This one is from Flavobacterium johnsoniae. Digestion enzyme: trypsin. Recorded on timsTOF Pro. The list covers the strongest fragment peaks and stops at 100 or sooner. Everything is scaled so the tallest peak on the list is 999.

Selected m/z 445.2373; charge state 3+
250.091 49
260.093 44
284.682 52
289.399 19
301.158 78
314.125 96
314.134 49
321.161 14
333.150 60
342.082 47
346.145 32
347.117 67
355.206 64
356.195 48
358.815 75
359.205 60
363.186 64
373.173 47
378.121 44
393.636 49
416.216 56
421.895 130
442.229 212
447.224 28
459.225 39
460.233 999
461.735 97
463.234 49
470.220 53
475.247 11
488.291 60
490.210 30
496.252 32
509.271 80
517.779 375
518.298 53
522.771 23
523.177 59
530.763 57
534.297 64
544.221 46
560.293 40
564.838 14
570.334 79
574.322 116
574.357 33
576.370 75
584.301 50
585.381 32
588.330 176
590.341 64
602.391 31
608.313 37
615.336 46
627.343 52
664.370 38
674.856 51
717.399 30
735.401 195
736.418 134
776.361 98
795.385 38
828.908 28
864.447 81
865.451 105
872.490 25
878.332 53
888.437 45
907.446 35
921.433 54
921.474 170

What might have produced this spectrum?
GELLGEFKPTDK (0.99)

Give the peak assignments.
314.134 -> internal PTD, 359.205 -> y6-H2O++, 363.186 -> y3+, 442.229 -> y4-H2O+, 447.224 -> internal LGEF, 460.233 -> y4+, 509.271 -> y9-NH3++, 517.779 -> y9++, 574.322 -> y10++, 588.330 -> y5+, 717.399 -> y6-H2O+, 735.401 -> y6+, 864.447 -> y7+, 921.474 -> y8+

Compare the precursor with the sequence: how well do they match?
The deviation from the calculated m/z of 445.2381 is -1.8 ppm.

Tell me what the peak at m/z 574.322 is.
It is y10++ at m/z 574.322: the last 10 residues (LLGEFKPTDK), charge 2+.

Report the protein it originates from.
Topoisomerase-4 subunit A (SAMN05444388_105220, A0A1M5P390), residues 725 to 736.

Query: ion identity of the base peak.
m/z 460.233 is y4+: the last 4 residues (PTDK), charge 1+.